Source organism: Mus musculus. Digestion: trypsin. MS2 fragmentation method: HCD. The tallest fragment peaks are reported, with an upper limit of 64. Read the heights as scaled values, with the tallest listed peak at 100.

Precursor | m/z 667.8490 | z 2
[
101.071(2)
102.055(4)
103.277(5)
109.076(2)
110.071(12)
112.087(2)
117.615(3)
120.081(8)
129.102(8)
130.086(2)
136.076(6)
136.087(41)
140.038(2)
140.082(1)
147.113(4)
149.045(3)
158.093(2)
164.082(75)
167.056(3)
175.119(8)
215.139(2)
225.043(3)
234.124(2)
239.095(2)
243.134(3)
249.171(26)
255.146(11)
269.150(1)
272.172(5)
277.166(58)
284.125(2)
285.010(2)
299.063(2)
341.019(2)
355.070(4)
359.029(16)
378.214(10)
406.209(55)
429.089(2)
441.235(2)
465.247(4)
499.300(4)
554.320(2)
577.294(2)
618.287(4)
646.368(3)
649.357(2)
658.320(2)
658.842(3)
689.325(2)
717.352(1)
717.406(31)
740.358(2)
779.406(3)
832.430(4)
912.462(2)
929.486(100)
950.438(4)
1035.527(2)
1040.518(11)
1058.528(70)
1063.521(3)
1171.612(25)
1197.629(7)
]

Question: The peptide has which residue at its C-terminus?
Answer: R, that is, arginine.

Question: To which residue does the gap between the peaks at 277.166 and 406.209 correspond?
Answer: The match is glutamate (E): gap 129.043, residue mass 129.043.

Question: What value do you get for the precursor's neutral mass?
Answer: It is 1333.683 Da, since (m/z − 1.00728) × 2 gives that value.

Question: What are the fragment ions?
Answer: 175.119 y1 +R, 272.172 y2 +P, 499.300 y5 +GGL, 646.368 y6 +F, 717.406 y7 +A, 832.430 y8 +D, 929.486 y9 +P, 465.247 y9^2+, 1058.528 y10 +E, 1171.612 y11 +L, 164.082 b1 +[Delta:H(2)C(2)]-H, 277.166 b2 +L, 406.209 b3 +E, 618.287 b5 +PD, 689.325 b6 +A, 950.438 b9 +FGG, 1063.521 b10 +L, 158.093 y1-17, 255.146 y2-17, 912.462 y9-17, 1040.518 y10-18, 136.087 a1, 249.171 a2, 378.214 a3, 1035.527 a10, 658.842 precursor-18^2+, 215.139 internal LE-28, 243.134 internal LE, 284.125 internal PDA, 102.055 imm(E), 110.071 imm(H), 112.087 imm(R-17), 120.081 imm(F)

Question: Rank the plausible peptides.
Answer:
  [Delta:H(2)C(2)]-HLEPDAFGGLPR (confidence 85%)

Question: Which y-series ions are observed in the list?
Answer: y1, y2, y5, y6, y7, y8, y9, y10 and y11.

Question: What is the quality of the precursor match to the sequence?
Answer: The m/z calculates to 667.8462, so the error is +4.2 ppm.

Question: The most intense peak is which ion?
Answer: That's y9 at m/z 929.486, in other words the last 9 residues (PDAFGGLPR), charge 1+.